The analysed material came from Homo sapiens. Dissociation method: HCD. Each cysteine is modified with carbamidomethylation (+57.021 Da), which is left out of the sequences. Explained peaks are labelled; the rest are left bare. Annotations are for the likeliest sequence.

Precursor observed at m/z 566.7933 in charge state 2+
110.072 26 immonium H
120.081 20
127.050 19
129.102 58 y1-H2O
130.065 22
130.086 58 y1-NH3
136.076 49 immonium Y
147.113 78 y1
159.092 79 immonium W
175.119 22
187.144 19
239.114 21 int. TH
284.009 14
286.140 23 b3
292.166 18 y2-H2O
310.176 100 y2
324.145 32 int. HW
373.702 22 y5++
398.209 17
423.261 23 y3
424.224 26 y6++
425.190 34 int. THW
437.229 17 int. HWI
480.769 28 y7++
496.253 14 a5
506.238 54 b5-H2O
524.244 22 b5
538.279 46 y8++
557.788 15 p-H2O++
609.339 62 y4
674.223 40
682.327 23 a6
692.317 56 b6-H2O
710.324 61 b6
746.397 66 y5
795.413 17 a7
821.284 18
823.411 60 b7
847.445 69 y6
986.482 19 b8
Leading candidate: GDLTHWIYK
P(correct): 0.99
Modified residues: none
Calculated mass: 1131.5713 Da
Precursor error: +0.7 ppm
Share of listed intensity explained: 87%
Cleavages seen: 8 of 8
Organism: Homo sapiens
Neutral mass: 1131.572 Da
Residues whose order the peaks leave open: none